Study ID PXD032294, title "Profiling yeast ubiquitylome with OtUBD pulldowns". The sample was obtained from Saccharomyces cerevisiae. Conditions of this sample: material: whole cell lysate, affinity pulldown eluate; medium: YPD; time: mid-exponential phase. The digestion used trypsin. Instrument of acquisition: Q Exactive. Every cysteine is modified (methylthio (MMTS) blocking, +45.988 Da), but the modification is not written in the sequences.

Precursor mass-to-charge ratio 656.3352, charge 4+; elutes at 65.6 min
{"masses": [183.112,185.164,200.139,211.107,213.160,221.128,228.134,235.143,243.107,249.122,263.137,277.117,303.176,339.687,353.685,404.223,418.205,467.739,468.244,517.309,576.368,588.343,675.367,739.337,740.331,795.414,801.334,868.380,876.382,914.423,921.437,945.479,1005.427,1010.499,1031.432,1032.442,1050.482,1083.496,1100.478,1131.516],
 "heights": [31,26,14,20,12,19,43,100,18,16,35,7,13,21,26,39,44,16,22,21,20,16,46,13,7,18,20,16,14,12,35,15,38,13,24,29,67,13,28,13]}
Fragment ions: 228.134: b2 | 576.368: y5 | 211.107: b2-NH3 | 795.414: y14²⁺ | 945.479: y17²⁺ | 200.139: a2
Rank 1: LNQTFESNVGKEGYENHVSTLKK
How sure: 60%
Other candidates: something else 40%
Measured neutral mass: 2621.312 Da